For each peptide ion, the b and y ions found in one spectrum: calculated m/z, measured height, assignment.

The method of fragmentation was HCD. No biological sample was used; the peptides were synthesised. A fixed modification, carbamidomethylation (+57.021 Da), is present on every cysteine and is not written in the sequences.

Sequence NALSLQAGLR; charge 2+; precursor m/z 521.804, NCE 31
175.119 : 4 <y1>; 186.087 : 32 <b2>
288.203 : 1 <y2>; 299.171 : 27 <b3>
329.206 : 2 <y6 2+>; 345.224 : 8 <y3>
386.203 : 5 <b4>; 416.262 : 14 <y4>
429.264 : 3 <y8 2+>; 544.320 : 25 <y5>
657.404 : 25 <y6>; 744.436 : 100 <y7>
857.520 : 49 <y8>; 928.557 : 2 <y9>

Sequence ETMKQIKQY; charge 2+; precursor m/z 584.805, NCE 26
182.081 : 45 <y1>; 231.098 : 26 <b2>
310.140 : 81 <y2>; 404.240 : 16 <y6 2+>
438.235 : 69 <y3>; 469.760 : 27 <y7 2+>
494.268 : 88 <b8 2+>; 520.284 : 43 <y8 2+>
551.319 : 23 <y4>; 618.292 : 30 <b5>
679.377 : 35 <y5>; 731.376 : 100 <b6>
807.472 : 43 <y6>; 859.471 : 94 <b7>
938.513 : 39 <y7>

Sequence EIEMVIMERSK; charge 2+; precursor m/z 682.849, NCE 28
147.113 : 3 <y1>; 234.145 : 5 <y2>
243.134 : 20 <b2>; 372.177 : 39 <b3>
390.246 : 12 <y3>; 431.744 : 4 <y7 2+>
497.265 : 10 <y8 2+>; 503.217 : 20 <b4>
519.289 : 16 <y4>; 561.786 : 38 <y9 2+>
602.285 : 20 <b5>; 618.328 : 12 <y10 2+>
650.329 : 56 <y5>; 715.370 : 6 <b6>
763.413 : 100 <y6>; 846.410 : 1 <b7>
862.482 : 55 <y7>; 993.522 : 39 <y8>
1122.565 : 42 <y9>; 1131.554 : 4 <b9>
1218.586 : 3 <b10>

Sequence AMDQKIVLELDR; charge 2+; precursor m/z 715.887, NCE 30
175.119 : 27 <y1>; 203.085 : 19 <b2>
290.146 : 4 <y2>; 318.112 : 17 <b3>
403.230 : 15 <y3>; 446.170 : 16 <b4>
493.306 : 9 <y8 2+>; 532.273 : 19 <y4>
557.335 : 15 <y9 2+>; 574.265 : 12 <b5>
614.848 : 28 <y10 2+>; 645.357 : 43 <y5>
680.369 : 11 <y11 2+>; 687.349 : 26 <b6>
744.425 : 87 <y6>; 786.418 : 11 <b7>
857.509 : 100 <y7>; 899.502 : 6 <b8>
985.604 : 38 <y8>; 1028.544 : 4 <b9>
1113.663 : 6 <y9>; 1228.690 : 16 <y10>
1256.656 : 4 <b11>

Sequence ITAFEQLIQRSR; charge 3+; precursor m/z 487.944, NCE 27
215.139 : 9 <b2>; 450.772 : 3 <y7 2+>
515.294 : 7 <y8 2+>; 588.828 : 20 <y9 2+>
624.346 : 100 <y10 2+>; 674.870 : 76 <y11 2+>

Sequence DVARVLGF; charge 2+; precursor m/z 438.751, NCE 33
166.086 : 42 <y1>; 215.103 : 9 <b2>
221.624 : 1 <b4 2+>; 223.108 : 20 <y2>
336.192 : 2 <y3>; 442.241 : 15 <b4>
541.309 : 15 <b5>; 591.361 : 8 <y5>
654.393 : 18 <b6>; 662.398 : 100 <y6>
711.415 : 19 <b7>